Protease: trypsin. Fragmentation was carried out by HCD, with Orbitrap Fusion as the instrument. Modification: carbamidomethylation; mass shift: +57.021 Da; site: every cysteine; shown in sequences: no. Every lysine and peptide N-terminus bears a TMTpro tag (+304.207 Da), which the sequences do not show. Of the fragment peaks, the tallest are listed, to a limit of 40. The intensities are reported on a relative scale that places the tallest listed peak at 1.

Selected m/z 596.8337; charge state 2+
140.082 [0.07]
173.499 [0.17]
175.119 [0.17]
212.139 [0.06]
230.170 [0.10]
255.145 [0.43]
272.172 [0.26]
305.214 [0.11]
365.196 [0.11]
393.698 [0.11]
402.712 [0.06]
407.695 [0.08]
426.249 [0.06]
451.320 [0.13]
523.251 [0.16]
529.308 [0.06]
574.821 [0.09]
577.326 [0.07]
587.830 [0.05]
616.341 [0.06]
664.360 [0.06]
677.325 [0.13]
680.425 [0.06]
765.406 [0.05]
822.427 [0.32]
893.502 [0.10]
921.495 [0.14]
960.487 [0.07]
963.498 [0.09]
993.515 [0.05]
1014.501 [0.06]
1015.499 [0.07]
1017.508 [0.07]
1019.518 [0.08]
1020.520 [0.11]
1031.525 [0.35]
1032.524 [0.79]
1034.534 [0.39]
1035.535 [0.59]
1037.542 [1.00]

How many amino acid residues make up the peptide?
Peptide length = 9 residues.

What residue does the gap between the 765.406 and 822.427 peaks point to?
The gap is 57.021, which matches glycine (G), residue mass 57.021.

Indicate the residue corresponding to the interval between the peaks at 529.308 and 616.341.
Observed 87.033, residue mass 87.032, matched to serine (S).

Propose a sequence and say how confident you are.
GTNSTGVPR
Reliability: 0.99
Other possibilities: -

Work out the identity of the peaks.
y1	175.119
y2-NH3	255.145
y2	272.172
cleaved tag	305.214
y5	529.308
b3	577.326
parent-H2O++	587.830
y6	616.341
b4	664.360
b5	765.406
b6	822.427
a7	893.502
b7	921.495

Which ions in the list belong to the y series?
y1, y2, y5 and y6.

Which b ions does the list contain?
b3, b4, b5, b6 and b7.